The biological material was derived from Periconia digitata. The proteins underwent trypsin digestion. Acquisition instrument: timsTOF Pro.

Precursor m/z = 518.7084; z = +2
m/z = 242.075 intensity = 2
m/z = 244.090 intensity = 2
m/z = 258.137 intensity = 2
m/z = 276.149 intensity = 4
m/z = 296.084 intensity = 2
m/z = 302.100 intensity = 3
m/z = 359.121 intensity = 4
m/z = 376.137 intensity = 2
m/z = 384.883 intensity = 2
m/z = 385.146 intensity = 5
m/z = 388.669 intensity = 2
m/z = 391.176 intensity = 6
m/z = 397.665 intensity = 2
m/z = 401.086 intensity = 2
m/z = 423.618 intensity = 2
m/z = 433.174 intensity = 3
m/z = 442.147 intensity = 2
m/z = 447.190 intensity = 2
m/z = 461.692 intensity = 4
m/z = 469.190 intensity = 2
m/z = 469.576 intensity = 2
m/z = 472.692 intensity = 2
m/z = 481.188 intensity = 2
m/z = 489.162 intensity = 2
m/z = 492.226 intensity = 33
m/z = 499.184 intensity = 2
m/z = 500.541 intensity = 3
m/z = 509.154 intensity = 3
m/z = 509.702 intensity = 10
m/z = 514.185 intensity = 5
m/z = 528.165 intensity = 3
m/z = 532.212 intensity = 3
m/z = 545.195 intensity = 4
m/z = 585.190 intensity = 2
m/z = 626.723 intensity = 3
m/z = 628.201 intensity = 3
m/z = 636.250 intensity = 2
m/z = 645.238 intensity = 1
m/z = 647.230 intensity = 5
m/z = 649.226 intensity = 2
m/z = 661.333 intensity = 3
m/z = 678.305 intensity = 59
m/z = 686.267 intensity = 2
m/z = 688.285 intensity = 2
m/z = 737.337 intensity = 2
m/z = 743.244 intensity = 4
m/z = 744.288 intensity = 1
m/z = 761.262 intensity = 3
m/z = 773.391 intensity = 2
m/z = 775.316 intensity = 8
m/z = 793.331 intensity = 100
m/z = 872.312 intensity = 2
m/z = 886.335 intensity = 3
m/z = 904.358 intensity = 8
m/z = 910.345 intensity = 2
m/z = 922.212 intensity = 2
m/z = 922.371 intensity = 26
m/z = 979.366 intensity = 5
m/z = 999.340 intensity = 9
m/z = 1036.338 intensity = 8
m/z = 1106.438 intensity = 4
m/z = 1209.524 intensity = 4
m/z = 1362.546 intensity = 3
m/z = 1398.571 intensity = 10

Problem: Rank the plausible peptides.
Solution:
* GGEDWTDEK | 99%

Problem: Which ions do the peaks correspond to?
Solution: 244.090 b(3) | 276.149 y(2) | 359.121 b(4) | 391.176 y(3) | 461.692 y(7)(2+) | 481.188 y(8)-H2O(2+) | 492.226 y(4) | 509.702 p-H2O(2+) | 545.195 b(5) | 678.305 y(5) | 761.262 b(7) | 775.316 y(6)-H2O | 793.331 y(6) | 872.312 b(8)-H2O | 904.358 y(7)-H2O | 922.371 y(7)

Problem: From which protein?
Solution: J domain-containing protein (PDIGIT_LOCUS9133, A0A9W4UKR7), residues 392 to 400.

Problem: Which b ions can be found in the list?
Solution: b3, b4, b5 and b7.